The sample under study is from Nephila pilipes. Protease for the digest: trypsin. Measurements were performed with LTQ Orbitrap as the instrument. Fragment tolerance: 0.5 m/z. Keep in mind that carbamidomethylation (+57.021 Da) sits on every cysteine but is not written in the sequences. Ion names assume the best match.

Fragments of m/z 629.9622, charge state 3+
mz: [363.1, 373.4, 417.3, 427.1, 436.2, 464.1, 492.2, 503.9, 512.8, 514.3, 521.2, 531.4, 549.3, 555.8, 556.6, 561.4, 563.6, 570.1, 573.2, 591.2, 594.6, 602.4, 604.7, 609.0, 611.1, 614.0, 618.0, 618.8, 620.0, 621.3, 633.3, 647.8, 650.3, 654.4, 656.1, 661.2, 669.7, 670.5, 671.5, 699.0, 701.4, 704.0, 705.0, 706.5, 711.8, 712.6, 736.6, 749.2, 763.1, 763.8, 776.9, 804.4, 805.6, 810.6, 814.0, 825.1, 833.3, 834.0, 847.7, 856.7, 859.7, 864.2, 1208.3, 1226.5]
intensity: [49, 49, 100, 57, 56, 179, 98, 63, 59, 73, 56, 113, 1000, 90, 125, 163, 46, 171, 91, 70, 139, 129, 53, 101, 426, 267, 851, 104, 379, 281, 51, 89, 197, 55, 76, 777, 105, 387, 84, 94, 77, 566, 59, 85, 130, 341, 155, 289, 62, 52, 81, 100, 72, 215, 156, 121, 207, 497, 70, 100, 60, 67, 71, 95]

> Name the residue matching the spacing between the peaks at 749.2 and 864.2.
The match is aspartate (D): gap 115.0, residue mass 115.0.

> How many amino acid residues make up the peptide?
Length: 17 residues.

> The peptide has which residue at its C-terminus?
R, arginine.

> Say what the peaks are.
y(3) 363.1, y(4) 492.2, y(5) 549.3, y(9)++ 512.8, y(10)++ 570.1, y(11)++ 620.0, y(13)++ 712.6, b(4) 464.1, b(5) 521.2, b(6) 650.3, b(7) 749.2, b(8) 864.2, b(11) 1226.5, b(11)++ 614.0, b(12)++ 670.5, b(13)++ 699.0, b(15)++ 814.0, y(10)-H2O++ 561.4, y(13)-H2O++ 704.0, b(6)-NH3 633.3, b(11)-H2O++ 604.7, b(12)-H2O++ 661.2, a(4) 436.2

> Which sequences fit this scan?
{"YSNVGEVDFNTIGETSR": "99%"}

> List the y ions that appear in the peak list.
y3, y4, y5, y9, y10, y11 and y13.

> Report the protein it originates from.
Major ampullate spidroin 3B variant 1 (MaSp3B1, A0A8X6QY90), residues 1143 to 1159.

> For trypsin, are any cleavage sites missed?
None present.

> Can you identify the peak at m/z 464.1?
At m/z 464.1 the ion is b(4), which denotes the first 4 residues (YSNV), charge 1+.